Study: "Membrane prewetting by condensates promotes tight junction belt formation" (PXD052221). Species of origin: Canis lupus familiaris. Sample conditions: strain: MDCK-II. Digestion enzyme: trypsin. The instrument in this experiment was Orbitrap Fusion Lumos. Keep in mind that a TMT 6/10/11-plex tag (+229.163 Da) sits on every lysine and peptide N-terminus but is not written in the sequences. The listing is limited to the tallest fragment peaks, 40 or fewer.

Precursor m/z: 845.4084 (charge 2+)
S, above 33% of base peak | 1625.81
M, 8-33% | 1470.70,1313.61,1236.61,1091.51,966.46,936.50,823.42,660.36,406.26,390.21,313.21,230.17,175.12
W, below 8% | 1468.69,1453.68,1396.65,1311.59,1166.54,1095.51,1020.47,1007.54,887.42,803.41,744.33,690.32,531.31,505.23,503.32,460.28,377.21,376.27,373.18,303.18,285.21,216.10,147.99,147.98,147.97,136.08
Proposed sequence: M[Oxidation]FAEYLANDSQR [high]
Elemental formula: C70[13C]4H113N18[15N]O24S; Precursor error: -0.5 ppm; Cleavages seen: 10 of 11; Protein match: Coatomer subunit epsilon (COPE, A0A8C0TIL2); Precursor neutral mass: 1688.802 Da
Matched peaks:
imm(Y)	136.08
y1	175.12
tag ion	230.17
y2	303.18
y3-NH3	373.18
b1	377.21
y3	390.21
b2-CH4SO	460.28
y4	505.23
b3-CH4SO	531.31
b4-CH4SO	660.36
y6	690.32
y7	803.41
b5-CH4SO	823.42
b5	887.42
b6-CH4SO	936.50
y8	966.46
b7-CH4SO	1007.54
y9	1095.51
y10	1166.54
b9-CH4SO	1236.61
y11	1313.61